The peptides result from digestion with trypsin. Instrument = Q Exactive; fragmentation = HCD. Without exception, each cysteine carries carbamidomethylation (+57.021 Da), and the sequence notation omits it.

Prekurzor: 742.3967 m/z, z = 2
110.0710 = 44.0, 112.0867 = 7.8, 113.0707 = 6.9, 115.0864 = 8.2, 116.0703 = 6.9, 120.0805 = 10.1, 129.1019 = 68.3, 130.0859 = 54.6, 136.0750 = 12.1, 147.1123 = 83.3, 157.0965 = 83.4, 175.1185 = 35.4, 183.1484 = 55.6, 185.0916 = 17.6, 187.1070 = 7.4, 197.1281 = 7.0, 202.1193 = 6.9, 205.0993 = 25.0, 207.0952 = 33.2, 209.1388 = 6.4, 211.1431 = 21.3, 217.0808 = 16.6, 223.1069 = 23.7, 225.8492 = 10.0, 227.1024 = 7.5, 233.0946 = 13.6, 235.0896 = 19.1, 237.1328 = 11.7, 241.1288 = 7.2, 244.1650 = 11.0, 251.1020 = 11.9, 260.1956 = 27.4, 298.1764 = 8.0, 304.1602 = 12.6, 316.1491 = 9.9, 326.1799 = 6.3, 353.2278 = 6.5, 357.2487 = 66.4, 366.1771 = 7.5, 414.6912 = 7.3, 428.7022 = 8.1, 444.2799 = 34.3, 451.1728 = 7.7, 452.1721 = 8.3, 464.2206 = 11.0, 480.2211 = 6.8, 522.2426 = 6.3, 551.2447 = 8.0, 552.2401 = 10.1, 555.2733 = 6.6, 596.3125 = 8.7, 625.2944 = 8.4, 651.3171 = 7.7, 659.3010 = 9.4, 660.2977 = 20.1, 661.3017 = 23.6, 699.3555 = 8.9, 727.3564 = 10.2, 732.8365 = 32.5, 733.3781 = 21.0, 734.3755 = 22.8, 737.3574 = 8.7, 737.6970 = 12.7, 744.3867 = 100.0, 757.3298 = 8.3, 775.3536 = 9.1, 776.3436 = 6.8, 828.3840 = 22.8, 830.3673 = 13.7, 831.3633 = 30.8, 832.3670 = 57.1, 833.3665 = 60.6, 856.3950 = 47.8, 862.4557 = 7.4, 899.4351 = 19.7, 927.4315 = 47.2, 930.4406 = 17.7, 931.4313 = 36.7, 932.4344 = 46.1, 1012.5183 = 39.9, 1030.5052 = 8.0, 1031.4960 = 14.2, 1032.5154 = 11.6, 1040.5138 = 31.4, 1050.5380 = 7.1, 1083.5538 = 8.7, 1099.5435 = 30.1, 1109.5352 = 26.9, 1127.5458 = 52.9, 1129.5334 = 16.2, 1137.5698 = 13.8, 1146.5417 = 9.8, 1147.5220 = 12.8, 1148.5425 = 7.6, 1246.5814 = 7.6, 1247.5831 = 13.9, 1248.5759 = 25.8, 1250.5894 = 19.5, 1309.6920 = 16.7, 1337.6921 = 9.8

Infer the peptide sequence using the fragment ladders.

The neutral mass of the precursor (m/z 742.3967, 2+) is 1482.779 Da.

y ladder (C-terminus first), start = water + proton (19.018):
y1 147.1123: +128.0945 = K
y2 260.1956: +113.0833 = L/I
y3 357.2487: +97.0531 = P
y4 444.2799: +87.0312 = S
Intact peptide (MH+) less the final y ion: 1039.51 = a gap, not read here

b series read N-terminus first; origin at a proton (1.007):
b2 197.1281: +196.1208 = a gap consistent with P + V
b3 353.2278: +156.0997 = R
b5 596.3125: +243.0847 = a gap consistent with D + Q, or E + N, or G + W
b6 727.3564: +131.0439 = M
b7 856.3950: +129.0386 = E
b8 927.4315: +71.0365 = A
b9 1040.5138: +113.0823 = L/I
b10 1127.5458: +87.0320 = S
b12 1337.6921: +210.1463 = a gap consistent with L/I + P
From the final b ion to the full peptide (MH+, water subtracted): 128.08 = K

From these steps alone: <gap 196.1208>R<gap 243.0847>MEALSPLK. L is written for L/I.

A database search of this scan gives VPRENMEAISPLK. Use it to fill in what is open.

- VP: calculated 196.121, observed 196.1208
- EN: calculated 243.086, observed 243.0847
Total: 1482.786 Da calculated, 1482.779 Da from the precursor.

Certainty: 0.99
Assigned peaks:
112.0867: Imm-R-NH3
129.1019: y(1)-H2O
130.0859: y(1)-NH3
147.1123: y(1)
197.1281: b(2)
260.1956: y(2)
298.1764: internal ISP
353.2278: b(3)
357.2487: y(3)
428.7022: b(7)++
444.2799: y(4)
464.2206: b(8)++
555.2733: b(10)-H2O++
596.3125: b(5)
699.3555: a(6)
727.3564: b(6)
757.3298: internal PRENME
856.3950: b(7)
899.4351: a(8)
927.4315: b(8)
1012.5183: a(9)
1040.5138: b(9)
1109.5352: b(10)-H2O
1127.5458: b(10)
1309.6920: a(12)
1337.6921: b(12)